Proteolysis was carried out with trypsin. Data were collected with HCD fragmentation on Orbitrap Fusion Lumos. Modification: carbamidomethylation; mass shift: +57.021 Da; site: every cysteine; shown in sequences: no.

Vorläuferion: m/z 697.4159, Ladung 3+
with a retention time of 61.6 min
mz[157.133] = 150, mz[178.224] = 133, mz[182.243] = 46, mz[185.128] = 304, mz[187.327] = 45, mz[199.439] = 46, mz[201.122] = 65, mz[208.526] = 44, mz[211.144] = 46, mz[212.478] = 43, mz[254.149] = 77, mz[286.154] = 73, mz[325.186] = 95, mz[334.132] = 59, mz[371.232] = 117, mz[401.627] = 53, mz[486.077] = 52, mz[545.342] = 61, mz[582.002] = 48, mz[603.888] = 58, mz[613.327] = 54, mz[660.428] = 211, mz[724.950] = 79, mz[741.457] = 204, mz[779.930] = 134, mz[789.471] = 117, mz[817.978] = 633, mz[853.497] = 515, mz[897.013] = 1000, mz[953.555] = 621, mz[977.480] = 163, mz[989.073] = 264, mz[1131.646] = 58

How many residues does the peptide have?
Residues: 20.

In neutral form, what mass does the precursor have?
Multiplying (m/z − 1.00728) by 3 gives a neutral mass of 2089.226 Da.

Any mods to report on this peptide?
The answer is no.

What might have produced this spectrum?
  LALSAGEELRVPLPVGSLLR (prob. 0.99)

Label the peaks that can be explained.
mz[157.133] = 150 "a2", mz[178.224] = 133 "n/a", mz[182.243] = 46 "n/a", mz[185.128] = 304 "b2", mz[187.327] = 45 "n/a", mz[199.439] = 46 "n/a", mz[201.122] = 65 "int LS", mz[208.526] = 44 "n/a", mz[211.144] = 46 "int PL", mz[212.478] = 43 "n/a", mz[254.149] = 77 "int PVG", mz[286.154] = 73 "n/a", mz[325.186] = 95 "n/a", mz[334.132] = 59 "n/a", mz[371.232] = 117 "y7²⁺", mz[401.627] = 53 "n/a", mz[486.077] = 52 "n/a", mz[545.342] = 61 "y5", mz[582.002] = 48 "n/a", mz[603.888] = 58 "y11²⁺", mz[613.327] = 54 "n/a", mz[660.428] = 211 "y12²⁺", mz[724.950] = 79 "y13²⁺", mz[741.457] = 204 "y7", mz[779.930] = 134 "n/a", mz[789.471] = 117 "y14²⁺", mz[817.978] = 633 "y15²⁺", mz[853.497] = 515 "y16²⁺", mz[897.013] = 1000 "y17²⁺", mz[953.555] = 621 "y18²⁺", mz[977.480] = 163 "n/a", mz[989.073] = 264 "y19²⁺", mz[1131.646] = 58 "n/a"

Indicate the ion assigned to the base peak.
m/z: 897.013 | Ion: y17²⁺ | Description: the last 17 residues (SAGEELRVPLPVGSLLR), charge 2+

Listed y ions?
y5, y7, y11, y12, y13, y14, y15, y16, y17, y18 and y19.

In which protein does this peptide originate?
3-hydroxyisobutyrate dehydrogenase family protein (MSMEG_5884, A0R4M2), residues 247 to 266.